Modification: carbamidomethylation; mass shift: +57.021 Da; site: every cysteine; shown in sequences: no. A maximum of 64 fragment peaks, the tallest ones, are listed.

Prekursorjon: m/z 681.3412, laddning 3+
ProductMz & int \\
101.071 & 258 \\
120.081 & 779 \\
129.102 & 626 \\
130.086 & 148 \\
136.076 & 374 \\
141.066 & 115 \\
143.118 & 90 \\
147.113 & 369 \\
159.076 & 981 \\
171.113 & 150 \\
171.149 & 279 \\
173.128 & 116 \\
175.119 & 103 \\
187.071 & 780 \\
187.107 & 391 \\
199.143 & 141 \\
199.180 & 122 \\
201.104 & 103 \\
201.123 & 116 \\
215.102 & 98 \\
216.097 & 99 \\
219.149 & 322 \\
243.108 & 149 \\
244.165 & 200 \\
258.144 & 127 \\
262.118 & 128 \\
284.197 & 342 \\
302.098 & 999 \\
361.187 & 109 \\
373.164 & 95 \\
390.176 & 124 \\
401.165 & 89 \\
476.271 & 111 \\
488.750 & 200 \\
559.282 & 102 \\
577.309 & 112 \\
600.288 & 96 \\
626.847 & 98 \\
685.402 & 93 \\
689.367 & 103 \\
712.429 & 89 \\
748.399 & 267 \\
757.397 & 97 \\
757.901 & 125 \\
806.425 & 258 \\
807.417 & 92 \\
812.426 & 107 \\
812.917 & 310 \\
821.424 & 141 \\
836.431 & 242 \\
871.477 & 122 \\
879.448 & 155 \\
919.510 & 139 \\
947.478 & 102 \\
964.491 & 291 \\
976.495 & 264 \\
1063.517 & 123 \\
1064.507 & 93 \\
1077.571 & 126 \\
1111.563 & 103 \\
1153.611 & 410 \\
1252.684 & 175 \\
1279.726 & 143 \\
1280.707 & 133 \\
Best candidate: DADVQNFVSFISKDSIQ[Deamidated]K
Estimated probability: 0.99
Mods: deamidation on Q17
Elemental formula: C90H140N22O32
Precursor error: +0.7 ppm
Matched intensity: 63%
Taxon: Homo sapiens
Neutral mass: 2041.002 Da
Order not shown by the fragments: D1-A2, N6-F7, S9-F10, S12-D14, S15-Q17
Fragment annotation:
b3: 302.098
a2: 159.076
b2: 187.071
immonium F: 120.081
y1-H2O: 129.102
y10: 1153.611
VS internal: 187.107
y1: 147.113
y14-NH3²⁺: 812.917
y13-H2O²⁺: 748.399
y7: 806.425
immonium Q: 101.071
y11: 1252.684
QN internal: 243.108
y1-NH3: 130.086
y14²⁺: 821.424
y8: 919.510
NF internal: 262.118
y2-H2O: 258.144
y13²⁺ 13C: 757.901
QNF internal: 390.176
IS-CO internal: 173.128
IS internal: 201.123
y10²⁺: 577.309
y4: 476.271
NFV internal: 361.187
y14-H2O²⁺: 812.426
DV internal: 215.102
y11²⁺: 626.847
y13²⁺: 757.397
b4: 401.165

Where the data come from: Sample origin: Homo sapiens. The sample: material: ejaculated spermatozoa. Digestion: trypsin. Fragmentation mode: HCD.